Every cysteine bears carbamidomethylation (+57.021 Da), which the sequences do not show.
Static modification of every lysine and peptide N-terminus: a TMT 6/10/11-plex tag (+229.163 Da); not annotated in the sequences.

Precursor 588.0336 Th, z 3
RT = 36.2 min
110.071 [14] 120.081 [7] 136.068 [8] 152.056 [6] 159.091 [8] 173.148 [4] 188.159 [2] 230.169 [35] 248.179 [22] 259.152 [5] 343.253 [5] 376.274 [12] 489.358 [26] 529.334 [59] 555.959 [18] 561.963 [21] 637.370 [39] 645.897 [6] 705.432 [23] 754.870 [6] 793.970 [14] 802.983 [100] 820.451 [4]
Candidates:
* LEKLDTDLK - 0.99
PTMs: only the fixed ones; Precursor mass error: -3.8 ppm; Matched intensity: 47%; Cleavages seen: 6 of 8; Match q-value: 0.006; Protein: COP9 signalosome complex subunit 1 (GPS1, Q13098); Location: 142-150; Organism: Homo sapiens; Precursor neutral mass: 1761.079 Da
Matched peaks: tag ion 230.169, b(1) 343.253, y(1) 376.274, y(2) 489.358, b(5)++ 529.334, b(7)++ 637.370, y(7)++ 645.897, y(4) 705.432, y(5) 820.451

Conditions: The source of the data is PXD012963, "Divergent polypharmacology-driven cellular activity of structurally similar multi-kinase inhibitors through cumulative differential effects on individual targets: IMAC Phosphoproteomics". Sampled organism(s): Homo sapiens. Digestion of the proteins employed trypsin. Instrument for these spectra: Q Exactive.